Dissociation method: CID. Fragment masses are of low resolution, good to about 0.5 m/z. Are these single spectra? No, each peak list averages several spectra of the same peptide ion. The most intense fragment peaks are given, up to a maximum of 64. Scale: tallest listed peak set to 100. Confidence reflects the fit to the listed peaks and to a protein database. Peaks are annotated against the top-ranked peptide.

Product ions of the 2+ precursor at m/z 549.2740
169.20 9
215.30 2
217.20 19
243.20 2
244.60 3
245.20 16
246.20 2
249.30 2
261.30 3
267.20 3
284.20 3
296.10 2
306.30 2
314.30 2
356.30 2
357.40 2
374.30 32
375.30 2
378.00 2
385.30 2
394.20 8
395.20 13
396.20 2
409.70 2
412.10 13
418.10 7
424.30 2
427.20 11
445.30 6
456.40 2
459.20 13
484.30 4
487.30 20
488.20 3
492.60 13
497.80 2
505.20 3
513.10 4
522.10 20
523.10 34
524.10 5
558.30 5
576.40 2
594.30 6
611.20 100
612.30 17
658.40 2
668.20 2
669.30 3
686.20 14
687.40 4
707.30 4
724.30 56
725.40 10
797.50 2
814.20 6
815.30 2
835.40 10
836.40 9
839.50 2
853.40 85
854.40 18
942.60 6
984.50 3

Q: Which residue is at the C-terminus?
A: It is histidine (H).

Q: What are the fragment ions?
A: 284.20 y2 +QH, 412.10 y3 +Q, 611.20 y5 +AQ, 724.30 y6 +I, 853.40 y7 +E, 427.20 y7^2+, 984.50 y8 +M, 492.60 y8^2+, 245.20 b2 +LM, 374.30 b3 +E, 487.30 b4 +I, 558.30 b5 +A, 686.20 b6 +Q, 814.20 b7 +Q, 942.60 b8 +Q, 394.20 y3-H2O, 395.20 y3-NH3, 523.10 y4-NH3, 707.30 y6-NH3, 835.40 y7-H2O, 668.20 b6-H2O, 669.30 b6-NH3, 217.20 a2, 459.20 a4, 375.30 b3 iso1, 396.20 y3-NH3 iso1, 488.20 b4 iso1, 524.10 y4-NH3 iso1, 612.30 y5 iso1, 725.40 y6 iso1, 815.30 b7 iso1, 854.40 y7 iso1

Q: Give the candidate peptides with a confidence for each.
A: LMEIAQQQH, probability 99%

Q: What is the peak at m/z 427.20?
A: The identity of the m/z 427.20 peak is y7^2+: the last 7 residues (EIAQQQH), charge 2+.

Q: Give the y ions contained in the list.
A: y2, y3, y5, y6, y7 and y8.

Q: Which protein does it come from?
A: Chaperone protein DnaK (dnaK, P0A6Y8), residues 598 to 606.